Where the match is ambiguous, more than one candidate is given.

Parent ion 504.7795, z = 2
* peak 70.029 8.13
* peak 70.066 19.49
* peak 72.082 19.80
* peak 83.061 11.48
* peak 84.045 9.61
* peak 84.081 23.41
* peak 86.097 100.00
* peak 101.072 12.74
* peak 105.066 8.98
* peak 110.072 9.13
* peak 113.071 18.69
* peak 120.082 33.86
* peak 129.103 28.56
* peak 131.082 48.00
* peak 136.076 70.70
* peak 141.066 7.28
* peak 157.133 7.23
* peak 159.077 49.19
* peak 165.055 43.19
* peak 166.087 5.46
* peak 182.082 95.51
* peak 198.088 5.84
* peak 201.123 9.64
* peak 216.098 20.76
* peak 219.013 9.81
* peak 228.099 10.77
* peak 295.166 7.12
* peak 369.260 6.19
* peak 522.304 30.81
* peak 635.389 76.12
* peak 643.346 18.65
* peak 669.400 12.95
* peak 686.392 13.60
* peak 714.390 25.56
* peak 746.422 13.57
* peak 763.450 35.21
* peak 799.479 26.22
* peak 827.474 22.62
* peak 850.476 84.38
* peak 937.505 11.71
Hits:
1) ASSQLRALY (near certain)
Mods: none | Molecular formula: C44H73N13O14 | Calculated monoisotopic mass: 1007.5400 Da | Explained intensity: 74% | Bond coverage: 8 of 8 | Source protein: E3 ubiquitin-protein ligase listerin (LTN1, O94822) | Residues: 1491-1499 | Taxon: Homo sapiens | Neutral mass: 1007.544 Da | Residues the ladder does not order: none
Fragment matches:
m/z 84.045: immonium Q-NH3
m/z 86.097: immonium L/I
m/z 101.072: immonium Q
m/z 131.082: a2
m/z 136.076: immonium Y
m/z 141.066: b2-H2O
m/z 159.077: b2
m/z 182.082: y1
m/z 198.088: internal SQ-H2O
m/z 216.098: internal SQ
m/z 228.099: b3-H2O
m/z 295.166: y2
m/z 522.304: y4
m/z 635.389: y5
m/z 643.346: b6
m/z 686.392: a7
m/z 714.390: b7
m/z 746.422: y6-NH3
m/z 763.450: y6
m/z 799.479: a8
m/z 827.474: b8
m/z 850.476: y7
m/z 937.505: y8

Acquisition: The sample is from Homo sapiens. Sample conditions: extract: MHC class I immunoprecipitated peptides. The spectra come from peptides that were not subjected to protease digestion. Instrument: orbitrap.